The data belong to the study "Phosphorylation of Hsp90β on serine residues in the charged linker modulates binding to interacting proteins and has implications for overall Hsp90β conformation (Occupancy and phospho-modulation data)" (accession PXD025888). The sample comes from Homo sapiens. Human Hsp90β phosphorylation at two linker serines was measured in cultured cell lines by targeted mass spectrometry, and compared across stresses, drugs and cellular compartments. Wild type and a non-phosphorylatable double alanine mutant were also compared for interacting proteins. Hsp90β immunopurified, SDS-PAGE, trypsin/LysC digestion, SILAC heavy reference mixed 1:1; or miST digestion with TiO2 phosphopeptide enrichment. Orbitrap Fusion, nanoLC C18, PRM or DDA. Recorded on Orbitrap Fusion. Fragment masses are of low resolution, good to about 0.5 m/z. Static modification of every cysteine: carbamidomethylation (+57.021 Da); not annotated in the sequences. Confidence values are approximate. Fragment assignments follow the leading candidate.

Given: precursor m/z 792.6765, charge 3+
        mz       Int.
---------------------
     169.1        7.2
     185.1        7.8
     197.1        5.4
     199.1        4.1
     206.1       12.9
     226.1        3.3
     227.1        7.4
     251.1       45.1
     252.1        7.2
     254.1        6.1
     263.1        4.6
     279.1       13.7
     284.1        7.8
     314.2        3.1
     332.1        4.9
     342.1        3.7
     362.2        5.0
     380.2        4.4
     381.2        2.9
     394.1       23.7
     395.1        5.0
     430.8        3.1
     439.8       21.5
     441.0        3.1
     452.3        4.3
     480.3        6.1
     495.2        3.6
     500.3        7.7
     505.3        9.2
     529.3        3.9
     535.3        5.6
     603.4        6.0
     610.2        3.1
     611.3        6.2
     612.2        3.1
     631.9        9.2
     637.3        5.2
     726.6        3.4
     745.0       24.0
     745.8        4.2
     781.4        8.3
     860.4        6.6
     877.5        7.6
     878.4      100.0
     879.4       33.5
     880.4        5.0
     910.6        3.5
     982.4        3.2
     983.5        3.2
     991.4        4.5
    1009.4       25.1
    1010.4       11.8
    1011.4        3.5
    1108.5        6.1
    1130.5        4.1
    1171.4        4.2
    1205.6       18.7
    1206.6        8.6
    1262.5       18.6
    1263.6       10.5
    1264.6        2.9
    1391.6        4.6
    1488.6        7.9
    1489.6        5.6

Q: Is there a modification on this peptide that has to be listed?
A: Yes, this peptide has a heavy SILAC label on R21.

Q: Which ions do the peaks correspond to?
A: y1 +R[Label:13C(6)15N(4)] at 185.1 | y2 +E at 314.2 | y4 +SV at 500.3 | y5 +H at 637.3 | y7 +GS at 781.4 | y8 +P at 878.4 | y8++ at 439.8 | y9 +M at 1009.4 | y9++ at 505.3 | y10 +V at 1108.5 | y11 +P at 1205.6 | y11++ at 603.4 | y12 +G at 1262.5 | y12++ at 631.9 | y13 +E at 1391.6 | y14 +P at 1488.6 | y14++ at 745.0 | y17++ +TDD at 910.6 | b2 +MF at 279.1 | b3 +D at 394.1 | b10 at 1171.4 | b18++ at 982.4 | y9-H2O at 991.4 | a2 at 251.1 | y8 isotope at 879.4 | y9 isotope at 1010.4 | y11 isotope at 1206.6 | y12 isotope at 1263.6 | y14 isotope at 1489.6

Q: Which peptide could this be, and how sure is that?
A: MFDYTDDPEGPVMPGSHSVER[Label:13C(6)15N(4)] - 99%

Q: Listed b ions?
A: b2, b3, b10 and b18.

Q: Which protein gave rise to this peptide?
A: Nuclear cap-binding protein subunit 1 (NCBP1, Q09161), residues 291 to 311.

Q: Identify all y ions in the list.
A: y1, y2, y4, y5, y7, y8, y9, y10, y11, y12, y13, y14 and y17.